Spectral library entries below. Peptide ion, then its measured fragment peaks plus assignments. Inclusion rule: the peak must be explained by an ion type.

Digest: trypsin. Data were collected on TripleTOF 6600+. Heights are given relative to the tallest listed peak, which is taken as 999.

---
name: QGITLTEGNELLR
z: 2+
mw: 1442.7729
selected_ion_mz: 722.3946
mass: [186.0902, 271.1775, 299.1725, 496.2768, 513.3021, 701.4038, 713.3826, 713.8936, 830.4384, 914.4742, 931.4880, 1044.5801, 1127.5858, 1128.6049, 1145.6283, 1258.7224]
height: [286, 143, 643, 143, 214, 571, 718, 500, 428, 143, 858, 357, 143, 143, 999, 143]
assignment: ["b2", "a3", "b3", "b5-NH3", "b5", "y6", "parent-H2O++", "parent-NH3++", "y7", "b9", "y8", "y9", "y10-H2O", "y10-NH3", "y10", "y11"]
Confidence: 99%

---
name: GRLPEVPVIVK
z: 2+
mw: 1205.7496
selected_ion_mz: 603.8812
mass: [129.1023, 147.1114, 246.1808, 359.2655, 375.2255, 481.2928, 555.3898, 652.3770, 848.5020, 933.5837, 961.5834, 993.6164, 1060.6578, 1206.7581]
height: [19, 25, 19, 12, 31, 25, 19, 19, 62, 37, 148, 12, 58, 999]
assignment: ["y1-H2O", "y1", "y2", "y3", "b7++", "b9++", "y5", "b6", "b8", "a9", "b9", "y9", "b10", "parent"]
Confidence: 99%

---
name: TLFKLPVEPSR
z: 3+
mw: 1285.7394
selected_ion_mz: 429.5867
mass: [120.0820, 175.1169, 187.1456, 215.1403, 276.1720, 342.6888, 359.2068, 389.2559, 400.2549, 488.2490, 490.3064, 585.3794, 587.3260, 603.3879, 684.3707, 700.4338, 797.4556, 799.5054, 928.5377, 1072.6205, 1185.7072, 1286.7474]
height: [284, 88, 999, 232, 281, 55, 287, 205, 77, 212, 165, 55, 55, 88, 810, 57, 307, 55, 33, 645, 78, 77]
assignment: ["Imm-F", "y1", "a2", "b2", "int. FK", "y6++", "y3", "int. LFK", "b7++", "y4", "b4", "b5-H2O", "y5", "b5", "y6", "b6", "y7", "b7", "b8", "y9", "y10", "parent"]
Confidence: 99%